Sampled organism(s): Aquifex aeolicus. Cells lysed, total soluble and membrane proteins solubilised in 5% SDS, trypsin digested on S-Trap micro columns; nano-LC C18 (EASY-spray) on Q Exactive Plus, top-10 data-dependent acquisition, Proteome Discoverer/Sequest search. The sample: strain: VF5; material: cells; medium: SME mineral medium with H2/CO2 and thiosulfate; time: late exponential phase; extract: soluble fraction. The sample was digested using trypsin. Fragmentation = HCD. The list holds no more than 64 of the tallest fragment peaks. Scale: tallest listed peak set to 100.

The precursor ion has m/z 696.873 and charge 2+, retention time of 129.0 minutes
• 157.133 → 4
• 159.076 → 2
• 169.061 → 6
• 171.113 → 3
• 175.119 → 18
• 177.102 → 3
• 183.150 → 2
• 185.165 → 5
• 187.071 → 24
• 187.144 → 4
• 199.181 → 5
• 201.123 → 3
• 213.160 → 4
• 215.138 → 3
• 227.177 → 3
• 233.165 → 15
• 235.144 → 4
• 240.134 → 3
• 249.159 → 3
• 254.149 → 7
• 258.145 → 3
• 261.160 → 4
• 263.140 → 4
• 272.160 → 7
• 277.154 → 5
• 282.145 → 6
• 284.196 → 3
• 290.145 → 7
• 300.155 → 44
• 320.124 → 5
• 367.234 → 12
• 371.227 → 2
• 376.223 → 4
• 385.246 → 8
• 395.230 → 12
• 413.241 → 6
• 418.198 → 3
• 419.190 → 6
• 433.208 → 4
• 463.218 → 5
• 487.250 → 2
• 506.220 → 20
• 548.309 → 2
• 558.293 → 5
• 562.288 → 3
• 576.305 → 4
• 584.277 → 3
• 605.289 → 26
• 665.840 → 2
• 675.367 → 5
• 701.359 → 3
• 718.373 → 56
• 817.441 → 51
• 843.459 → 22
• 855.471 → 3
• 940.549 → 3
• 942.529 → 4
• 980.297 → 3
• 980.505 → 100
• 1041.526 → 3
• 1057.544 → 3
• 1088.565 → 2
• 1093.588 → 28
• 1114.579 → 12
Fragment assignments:
y1 +R	175.119
y2 +D	290.145
y3 +E	419.190
y4 +S	506.220
y5 +V	605.289
y6 +I	718.373
y7 +V	817.441
y8 +Y	980.505
y9 +I	1093.588
b2 +EG	187.071
b3 +L	300.155
b4 +I	413.241
b5 +Y	576.305
b6 +V	675.367
b2-H2O	169.061
b3-H2O	282.145
b4-H2O	395.230
b5-H2O	558.293
a2	159.076
a3	272.160
a4	385.246
a5	548.309
internal-GL	171.113
internal-VI-CO	185.165
internal-LI-CO	199.181
internal-VI	213.160
internal-LI	227.177
internal-YV-CO	235.144
internal-IY-CO	249.159
internal-YV	263.140
internal-IY	277.154
internal-GLI	284.196
internal-IYV	376.223
Best match: EGLIYVIVSEDR
Probability correct: 0.99
Other candidates: none
PTMs: none
Chemical formula: C62H101N15O21
Calculated mass: 1391.7296 Da
Matched intensity: 76%
Cleavages seen: 10 of 11
Source protein: Elongation factor Ts (tsf, O66930)
Organism: Aquifex aeolicus
Observed mass: 1391.731 Da